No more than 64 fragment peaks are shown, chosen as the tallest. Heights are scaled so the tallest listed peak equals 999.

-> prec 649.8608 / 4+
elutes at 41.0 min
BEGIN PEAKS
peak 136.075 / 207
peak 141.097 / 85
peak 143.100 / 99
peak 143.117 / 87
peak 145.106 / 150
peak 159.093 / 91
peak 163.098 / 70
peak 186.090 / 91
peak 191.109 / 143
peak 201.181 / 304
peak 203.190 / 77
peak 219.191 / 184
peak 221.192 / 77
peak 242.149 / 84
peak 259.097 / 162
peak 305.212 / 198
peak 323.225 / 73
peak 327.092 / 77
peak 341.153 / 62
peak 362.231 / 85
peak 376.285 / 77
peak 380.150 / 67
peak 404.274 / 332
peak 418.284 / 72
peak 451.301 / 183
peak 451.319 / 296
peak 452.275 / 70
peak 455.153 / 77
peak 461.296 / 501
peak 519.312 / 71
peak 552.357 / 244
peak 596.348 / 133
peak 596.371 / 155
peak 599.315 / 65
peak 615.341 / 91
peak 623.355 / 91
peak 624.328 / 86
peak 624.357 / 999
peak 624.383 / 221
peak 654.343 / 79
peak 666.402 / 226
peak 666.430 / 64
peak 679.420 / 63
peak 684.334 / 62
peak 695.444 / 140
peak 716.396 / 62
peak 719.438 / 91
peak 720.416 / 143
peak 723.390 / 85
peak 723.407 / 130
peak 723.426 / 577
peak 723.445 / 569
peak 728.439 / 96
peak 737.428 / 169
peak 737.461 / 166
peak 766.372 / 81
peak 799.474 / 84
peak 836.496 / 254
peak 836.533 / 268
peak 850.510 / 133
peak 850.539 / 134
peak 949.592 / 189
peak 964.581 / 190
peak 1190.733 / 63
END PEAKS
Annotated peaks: 451.319 = y(1) +K(itraq8); 552.357 = y(2) +T; 666.402 = y(3) +N; 737.461 = y(4) +A; 850.539 = y(5) +L; 949.592 = y(6) +V; 1190.733 = y(9) +AGI; 404.274 = b(1) +(itraq8)-V; 461.296 = b(2) +G; 624.357 = b(3) +Y; 723.426 = b(4) +V; 836.533 = b(5) +I; 964.581 = b(6) +Q; 719.438 = y(4)-H2O; 720.416 = y(4)-NH3; 376.285 = a(1); 596.371 = a(3); 695.444 = a(4); 186.090 = internal QG; 242.149 = internal IQ; 136.075 = immonium Y; 305.212 = tag ion
Peptide: (itraq8)-VGYVIQGNN(deam)GVAGIVLANTK(itraq8) (prob. 80%); (itraq8)-VGYVIQGN(deam)NGVAGIVLANTK(itraq8) (prob. 15%)
Organism: Arachis hypogaea
Precursor neutral mass: 2595.414 Da

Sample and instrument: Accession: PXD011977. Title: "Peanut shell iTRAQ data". Origin (species): Arachis hypogaea. Conditions of this sample: run type: fraction series; material: shell; extract: high-pH reversed-phase peptide fraction; itraq channels: mixed treatment conditions. The protease here was trypsin. Mass spectrometer used: TripleTOF 5600.